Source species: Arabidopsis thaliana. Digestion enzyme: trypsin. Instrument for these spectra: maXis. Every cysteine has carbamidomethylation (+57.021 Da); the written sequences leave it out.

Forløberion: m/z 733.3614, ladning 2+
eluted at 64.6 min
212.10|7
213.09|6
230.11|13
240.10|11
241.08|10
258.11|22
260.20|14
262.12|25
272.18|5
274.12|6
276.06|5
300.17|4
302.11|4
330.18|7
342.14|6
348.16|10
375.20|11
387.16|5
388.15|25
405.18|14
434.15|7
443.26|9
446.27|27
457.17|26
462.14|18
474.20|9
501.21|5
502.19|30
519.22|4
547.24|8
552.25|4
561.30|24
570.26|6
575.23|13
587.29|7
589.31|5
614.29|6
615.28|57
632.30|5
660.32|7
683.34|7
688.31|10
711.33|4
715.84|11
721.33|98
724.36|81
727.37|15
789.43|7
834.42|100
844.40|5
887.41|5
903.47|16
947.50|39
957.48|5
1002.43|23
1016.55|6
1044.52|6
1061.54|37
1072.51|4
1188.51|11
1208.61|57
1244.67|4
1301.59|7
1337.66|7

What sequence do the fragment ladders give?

Precursor record: m/z 733.3614 | charge 2+ | neutral mass 1464.708 Da.

The y ladder begins at 19.018 (water plus a proton) and is read from the C-terminus:
y2 260.20: +241.18 = a gap that may be K + L/I (this step gives no order)
y3 446.27: +186.07 = W
y4 561.30: +115.03 = D
y5 721.33: +160.03 = C(+57.02)
y6 834.42: +113.09 = L/I
y7 947.50: +113.08 = L/I
y8 1061.54: +114.04 = N
y9 1208.61: +147.07 = F
y10 1337.66: +129.05 = E
Delta (MH+ - last y): 128.06 = Q

b ladder (N-terminus first), start = proton (1.007):
b2 258.11: +257.10 = a gap that may be A + W, or C(+57.02) + P, or E + Q (this step gives no order)
b3 405.18: +147.07 = F
b4 519.22: +114.04 = N
b5 632.30: +113.08 = L/I

Partial sequence: QEFNLLCDW{241.18}. L is written for L/I.

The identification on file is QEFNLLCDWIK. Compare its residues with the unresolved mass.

- IK: calculated 241.179, observed 241.18
The peptide's calculated mass is 1464.707 Da.

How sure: 99%
Fragment ions: y6 = 834.42, y5 = 721.33, precursor-H2O²⁺ = 724.36, b5-NH3 = 615.28, y9 = 1208.61, y7 = 947.50, y8 = 1061.54, b4-NH3 = 502.19, y3 = 446.27, b3-NH3 = 388.15, internal FN = 262.12, y4 = 561.30, b8-H2O = 1002.43, b2 = 258.11, internal CDW = 462.14, b6-H2O = 727.37, y2 = 260.20, b3 = 405.18, internal LCDW = 575.23, a2 = 230.11, b2-H2O = 240.10, internal FNL = 375.20, b9-H2O = 1188.51, b2-NH3 = 241.08, y10 = 1337.66, b10-H2O = 1301.59, b5-H2O = 614.29, internal LC = 274.12, y8-NH3 = 1044.52, b7-H2O = 887.41, internal CD = 276.06, b4-H2O = 501.21, b5 = 632.30, b3-H2O = 387.16, internal WI-CO = 272.18, b4 = 519.22, internal DW = 302.11, internal WI = 300.17
Likely co-fragmented peptide: AFEVLNSLEVWR (2+), giving b3 = 348.16, y4 = 589.31, y6 = 789.43, y7 = 903.47, y8 = 1016.55